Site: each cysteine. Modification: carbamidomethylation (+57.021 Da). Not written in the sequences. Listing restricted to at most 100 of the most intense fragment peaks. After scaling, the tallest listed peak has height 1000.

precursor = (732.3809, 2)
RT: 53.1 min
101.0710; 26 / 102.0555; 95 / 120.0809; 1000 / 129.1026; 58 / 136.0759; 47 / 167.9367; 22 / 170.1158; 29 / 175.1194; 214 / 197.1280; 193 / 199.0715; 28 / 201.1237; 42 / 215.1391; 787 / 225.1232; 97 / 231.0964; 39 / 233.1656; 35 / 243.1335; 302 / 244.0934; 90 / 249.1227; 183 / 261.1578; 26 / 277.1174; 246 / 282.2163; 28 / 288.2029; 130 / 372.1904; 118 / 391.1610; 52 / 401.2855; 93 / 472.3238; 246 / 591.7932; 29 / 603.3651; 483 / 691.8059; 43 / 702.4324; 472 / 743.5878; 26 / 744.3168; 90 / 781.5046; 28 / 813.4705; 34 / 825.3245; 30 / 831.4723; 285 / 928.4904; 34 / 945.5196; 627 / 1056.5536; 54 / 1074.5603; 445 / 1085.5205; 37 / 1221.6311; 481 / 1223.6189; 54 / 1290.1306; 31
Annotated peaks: 175.1194 (y1 +R), 288.2029 (y2 +L), 401.2855 (y3 +L), 472.3238 (y4 +A), 603.3651 (y5 +M), 702.4324 (y6 +V), 831.4723 (y7 +E), 945.5196 (y8 +N), 1074.5603 (y9 +E), 1221.6311 (y10 +F), 243.1335 (b2 +EI), 813.4705 (y7-18), 928.4904 (y8-17), 1056.5536 (y9-18), 225.1232 (b2-18), 372.1904 (b3-18), 744.3168 (b6-18), 102.0555 (a1), 215.1391 (a2), 233.1656 (int IF-28), 244.0934 (int EN), 249.1227 (int FE-28), 261.1578 (int IF), 277.1174 (int FE), 391.1610 (int FEN), 120.0809 (imm(F))
Peptide candidates: {"EIFENEVMALLR": 0.99}
Monoisotopic mass: 1462.7490 Da | Intensity explained: 89% | Taxon: Homo sapiens | Measured neutral mass: 1462.747 Da

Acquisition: Biological source: Homo sapiens. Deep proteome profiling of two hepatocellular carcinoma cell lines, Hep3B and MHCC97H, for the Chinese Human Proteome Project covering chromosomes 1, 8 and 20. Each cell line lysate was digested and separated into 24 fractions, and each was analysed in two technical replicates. The sample: run type: fraction series; strain: Hep3B; material: cells; health: hepatocellular carcinoma; method: Q Exactive, data-dependent LC-MS/MS; fraction: fraction 10. The fragments were produced by HCD.